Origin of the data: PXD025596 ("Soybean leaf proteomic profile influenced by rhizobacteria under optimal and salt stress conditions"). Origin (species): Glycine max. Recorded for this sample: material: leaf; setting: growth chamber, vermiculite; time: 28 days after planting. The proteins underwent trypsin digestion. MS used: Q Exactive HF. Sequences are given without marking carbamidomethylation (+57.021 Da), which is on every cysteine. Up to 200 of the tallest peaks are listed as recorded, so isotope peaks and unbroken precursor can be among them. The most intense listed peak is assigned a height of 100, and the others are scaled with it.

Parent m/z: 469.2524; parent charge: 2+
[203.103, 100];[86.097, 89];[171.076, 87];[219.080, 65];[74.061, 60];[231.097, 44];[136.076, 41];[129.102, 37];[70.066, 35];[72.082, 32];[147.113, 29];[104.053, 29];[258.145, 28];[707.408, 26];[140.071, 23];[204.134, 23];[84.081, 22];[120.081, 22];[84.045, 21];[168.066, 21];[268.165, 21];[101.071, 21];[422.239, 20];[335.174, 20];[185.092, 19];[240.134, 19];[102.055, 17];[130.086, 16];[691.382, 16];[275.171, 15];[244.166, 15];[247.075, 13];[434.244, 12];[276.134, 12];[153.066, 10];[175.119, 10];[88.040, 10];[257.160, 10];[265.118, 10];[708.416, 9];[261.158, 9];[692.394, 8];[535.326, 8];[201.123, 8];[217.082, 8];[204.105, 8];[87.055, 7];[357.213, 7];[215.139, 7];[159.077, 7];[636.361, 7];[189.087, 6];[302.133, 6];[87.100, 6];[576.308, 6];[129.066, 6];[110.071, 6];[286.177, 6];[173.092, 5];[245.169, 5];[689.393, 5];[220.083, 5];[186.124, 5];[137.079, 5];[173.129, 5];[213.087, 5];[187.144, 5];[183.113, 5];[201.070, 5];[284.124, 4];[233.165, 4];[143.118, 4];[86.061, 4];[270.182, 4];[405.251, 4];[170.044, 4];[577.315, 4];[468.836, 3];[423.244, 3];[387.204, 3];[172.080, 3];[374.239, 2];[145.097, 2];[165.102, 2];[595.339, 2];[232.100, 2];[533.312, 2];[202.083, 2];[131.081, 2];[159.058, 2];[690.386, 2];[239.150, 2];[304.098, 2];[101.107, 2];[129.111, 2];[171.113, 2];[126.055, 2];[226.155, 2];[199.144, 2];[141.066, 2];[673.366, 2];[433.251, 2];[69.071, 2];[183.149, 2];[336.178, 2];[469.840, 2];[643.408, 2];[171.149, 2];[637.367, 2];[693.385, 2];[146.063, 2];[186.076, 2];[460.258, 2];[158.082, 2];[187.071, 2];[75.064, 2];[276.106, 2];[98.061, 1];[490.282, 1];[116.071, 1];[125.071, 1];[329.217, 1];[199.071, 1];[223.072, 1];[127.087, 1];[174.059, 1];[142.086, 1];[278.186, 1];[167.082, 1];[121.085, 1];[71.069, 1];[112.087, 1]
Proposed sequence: TEATLFQK (confident)
Mods: none
Chemical formula: C42H68N10O14
Error: -1.5 ppm
Bond coverage: 6 of 7
Observed mass: 936.490 Da
Residues the ladder does not order: T1-E2
Annotated peaks:
203.103  a2+
86.097  imm L/I
74.061  a1+
231.097  b2+
129.102  y1-H2O+
147.113  y1+
258.145  y2-NH3+
707.408  y6+
84.081  imm K-NH3
120.081  imm F
84.045  imm E-H2O
268.165  y4++
101.071  imm Q
422.239  y3+
102.055  imm E
130.086  y1-NH3+
275.171  y2+
257.160  y2-H2O+
708.416  y6+ 13C
535.326  y4+
204.105  a2+ 13C
302.133  b3+
87.100  imm L/I 13C
286.177  internal-ATL
689.393  y6-H2O+
213.087  b2-H2O+
284.124  b3-H2O+
423.244  y3+ 13C
232.100  b2+ 13C
690.386  y6-NH3+
101.107  imm K
75.064  a1+ 13C
121.085  imm F 13C